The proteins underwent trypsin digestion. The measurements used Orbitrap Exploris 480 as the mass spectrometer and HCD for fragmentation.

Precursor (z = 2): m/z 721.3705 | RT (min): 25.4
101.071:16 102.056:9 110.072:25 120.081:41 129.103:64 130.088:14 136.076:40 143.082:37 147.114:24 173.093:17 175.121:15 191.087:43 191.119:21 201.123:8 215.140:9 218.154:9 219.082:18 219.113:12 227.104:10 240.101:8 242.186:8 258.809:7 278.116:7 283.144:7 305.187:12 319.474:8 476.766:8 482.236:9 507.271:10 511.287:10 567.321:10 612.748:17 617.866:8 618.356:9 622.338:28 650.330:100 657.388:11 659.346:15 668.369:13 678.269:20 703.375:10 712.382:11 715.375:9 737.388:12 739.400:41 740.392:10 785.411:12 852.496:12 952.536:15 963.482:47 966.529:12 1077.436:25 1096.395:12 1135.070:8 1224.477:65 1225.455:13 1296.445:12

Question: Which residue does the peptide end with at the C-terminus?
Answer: Lysine, K.

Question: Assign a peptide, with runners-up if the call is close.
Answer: AFEQNIATYVGTK, probability 99%

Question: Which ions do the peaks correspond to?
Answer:
  147.114 y1
  305.187 y3
  567.321 y5
  668.369 y6
  739.400 y7
  852.496 y8
  966.529 y9
  219.113 b2
  129.103 y1-H2O
  130.088 y1-NH3
  191.119 a2
  712.382 parent-H2O^2
  101.071 Imm-Q
  102.056 Imm-E
  120.081 Imm-F
  136.076 Imm-Y

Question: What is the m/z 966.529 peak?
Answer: The m/z 966.529 peak is y9, meaning the last 9 residues (NIATYVGTK), charge 1+.